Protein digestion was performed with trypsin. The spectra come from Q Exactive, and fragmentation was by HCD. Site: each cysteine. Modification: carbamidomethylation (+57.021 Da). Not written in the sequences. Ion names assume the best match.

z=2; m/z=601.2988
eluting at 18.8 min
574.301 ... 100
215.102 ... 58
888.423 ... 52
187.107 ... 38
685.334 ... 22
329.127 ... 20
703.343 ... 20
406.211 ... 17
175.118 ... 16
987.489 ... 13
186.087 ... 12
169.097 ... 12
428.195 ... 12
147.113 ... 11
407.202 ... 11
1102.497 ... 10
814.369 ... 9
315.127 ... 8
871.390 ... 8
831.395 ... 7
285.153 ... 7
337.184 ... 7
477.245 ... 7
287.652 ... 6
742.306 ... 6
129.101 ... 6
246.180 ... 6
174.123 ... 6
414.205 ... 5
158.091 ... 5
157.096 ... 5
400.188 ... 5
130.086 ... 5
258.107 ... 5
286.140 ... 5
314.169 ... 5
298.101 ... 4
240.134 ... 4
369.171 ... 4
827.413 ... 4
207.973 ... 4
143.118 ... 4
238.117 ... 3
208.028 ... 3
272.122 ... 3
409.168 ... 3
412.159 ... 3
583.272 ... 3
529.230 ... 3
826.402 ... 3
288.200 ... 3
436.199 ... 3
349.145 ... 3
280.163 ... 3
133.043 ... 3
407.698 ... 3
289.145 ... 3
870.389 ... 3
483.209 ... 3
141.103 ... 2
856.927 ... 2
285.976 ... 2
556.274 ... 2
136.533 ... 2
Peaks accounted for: 574.301 = y5+, 215.102 = b2+, 888.423 = y8+, 187.107 = a2+, 685.334 = y6-H2O+, 329.127 = internal PAC, 703.343 = y6+, 406.211 = y3+, 987.489 = y9+, 186.087 = internal GQ, 169.097 = internal PA, 428.195 = internal PACV, 147.113 = y1+, 407.202 = y7-H2O++, 814.369 = y7-NH3+, 315.127 = internal GQE, 871.390 = y8-NH3+, 831.395 = y7+, 285.153 = internal VGQ, 477.245 = y4+, 287.652 = y5++, 129.101 = y1-H2O+, 246.180 = y2+, 158.091 = internal GQ-CO, 157.096 = internal VG, 130.086 = y1-NH3+, 258.107 = internal QE, 314.169 = b3+, 272.122 = internal DVG, 436.199 = y8-NH3++, 133.043 = imm(C(cam)), 141.103 = internal PA-CO
Best hit: VDVGQEPACVK
Assignment confidence: near certain
Formula: C50H84N14O18S
Precursor error: +1.8 ppm
Cleavages seen: 9 of 10
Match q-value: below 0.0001
Neutral mass: 1200.583 Da
Stretches of unproven order: V1-D2